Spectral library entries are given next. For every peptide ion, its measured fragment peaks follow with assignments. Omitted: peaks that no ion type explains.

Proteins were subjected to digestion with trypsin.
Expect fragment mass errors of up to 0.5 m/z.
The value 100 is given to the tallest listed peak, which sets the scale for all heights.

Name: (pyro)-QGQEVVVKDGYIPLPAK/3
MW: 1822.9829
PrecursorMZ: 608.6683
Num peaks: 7
426.14 10 b4 or b8++
525.28 100 b5 or y5
551.33 21 y10++
650.47 41 y12++ or b12++
699.17 11 b13++
1023.62 17 b10
1186.62 17 b11
ID confidence: confident, 98%